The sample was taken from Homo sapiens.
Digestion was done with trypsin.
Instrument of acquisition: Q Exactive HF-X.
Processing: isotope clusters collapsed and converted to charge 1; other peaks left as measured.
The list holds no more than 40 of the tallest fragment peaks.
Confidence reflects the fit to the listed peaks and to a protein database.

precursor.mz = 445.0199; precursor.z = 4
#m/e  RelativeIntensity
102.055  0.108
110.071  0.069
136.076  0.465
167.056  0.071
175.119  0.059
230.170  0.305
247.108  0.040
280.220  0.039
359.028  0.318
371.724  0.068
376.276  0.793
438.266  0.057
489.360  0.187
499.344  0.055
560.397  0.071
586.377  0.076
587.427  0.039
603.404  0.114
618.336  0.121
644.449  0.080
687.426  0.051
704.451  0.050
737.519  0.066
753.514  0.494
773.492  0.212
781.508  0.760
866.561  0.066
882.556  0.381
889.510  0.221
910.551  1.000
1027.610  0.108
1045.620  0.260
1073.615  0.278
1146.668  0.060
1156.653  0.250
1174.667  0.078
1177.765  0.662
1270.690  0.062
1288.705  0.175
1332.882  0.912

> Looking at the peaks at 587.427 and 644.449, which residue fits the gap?
A gap of 57.022 fits glycine (G), residue mass 57.021.

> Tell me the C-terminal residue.
The residue is lysine (K).

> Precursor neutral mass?
Subtract 1.00728 from the m/z and multiply the result by 4: 1776.050 Da.

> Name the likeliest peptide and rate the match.
* (+229.16)-K(+229.16)GHEYTNIK(+229.16) | confident, 99%

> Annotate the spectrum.
E immonium 102.06, H immonium 110.07, Y immonium 136.08, whole tag 230.17, y1+ 376.28, y2+ 489.36, y3-NH3+ 586.38, b1+ 587.43, y3+ 603.40, b2+ 644.45, y4-NH3+ 687.43, y4+ 704.45, a3+ 753.51, b3+ 781.51, a4+ 882.56, b4+ 910.55, a5+ 1045.62, b5+ 1073.62, a6+ 1146.67, b6-H2O+ 1156.65, b6+ 1174.67, b7-H2O+ 1270.69, b7+ 1288.71

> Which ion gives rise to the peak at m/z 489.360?
You are looking at y2+ at m/z 489.360, which corresponds to the last 2 residues (IK), charge 1+.

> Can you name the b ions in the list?
b1, b2, b3, b4, b5, b6 and b7.

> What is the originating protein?
Tyrosine-protein phosphatase non-receptor type 11 (PTPN11, Q06124), residues 538 to 546.

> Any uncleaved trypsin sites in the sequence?
1, after K1.